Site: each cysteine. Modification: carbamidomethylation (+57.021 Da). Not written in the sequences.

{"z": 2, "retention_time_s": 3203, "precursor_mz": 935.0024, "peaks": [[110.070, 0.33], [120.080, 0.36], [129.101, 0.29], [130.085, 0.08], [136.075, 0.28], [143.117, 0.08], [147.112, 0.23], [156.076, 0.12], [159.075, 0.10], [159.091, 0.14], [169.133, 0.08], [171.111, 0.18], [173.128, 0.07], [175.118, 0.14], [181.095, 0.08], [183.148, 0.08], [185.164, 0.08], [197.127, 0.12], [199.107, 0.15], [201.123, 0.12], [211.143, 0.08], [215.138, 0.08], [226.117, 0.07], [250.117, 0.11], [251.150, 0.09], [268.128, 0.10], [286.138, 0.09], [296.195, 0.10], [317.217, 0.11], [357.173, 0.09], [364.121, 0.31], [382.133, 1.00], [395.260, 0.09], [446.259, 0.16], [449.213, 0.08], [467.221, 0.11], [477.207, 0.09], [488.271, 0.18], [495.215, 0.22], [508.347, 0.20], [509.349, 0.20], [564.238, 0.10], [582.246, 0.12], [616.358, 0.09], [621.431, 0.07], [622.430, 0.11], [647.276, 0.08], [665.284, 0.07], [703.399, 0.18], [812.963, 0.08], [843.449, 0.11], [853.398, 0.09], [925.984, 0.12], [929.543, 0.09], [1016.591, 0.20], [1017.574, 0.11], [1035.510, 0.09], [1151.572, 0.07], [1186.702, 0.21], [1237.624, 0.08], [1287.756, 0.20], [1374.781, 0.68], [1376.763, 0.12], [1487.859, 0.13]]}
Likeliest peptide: EDHISTGLSLLSAVEGLK (99%)
Elemental formula: C81H137N21O29
Theoretical neutral mass: 1867.9891 Da
Bonds covered: 11 of 17
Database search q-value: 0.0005
Measured neutral mass: 1867.990 Da
Termini: one end was not made by the enzyme
Residues whose order the peaks leave open: E1-D2, G7-L8, S9-L11, A13-V14, G16-L17
What each peak is:
110.07: H immonium
129.10: y_1-H2O
130.09: y_1-NH3
143.12: int GL-CO
147.11: y_1
159.08: int TG
171.11: int GL
173.13: int IS-CO
201.12: int IS
251.15: int HI
268.13: int VEG-H2O
286.14: int VEG
317.22: y_3
357.17: int AVEG
364.12: b_3-H2O
382.13: b_3
446.26: y_4
467.22: a_4
477.21: b_4-H2O
495.22: b_4
564.24: b_5-H2O
582.25: b_5
616.36: y_6
665.28: b_6-H2O
703.40: y_7
812.96: y_16++
853.40: b_8
925.98: precursor-H2O++
1016.59: y_10
1035.51: b_10-H2O
1186.70: y_12
1287.76: y_13
1374.78: y_14
1487.86: y_15

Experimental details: Sample details: organism: human gut metagenome; material: feces (ex vivo cultured gut microbiota). Proteolysis was carried out with trypsin. Acquisition: HCD on Orbitrap Exploris 480.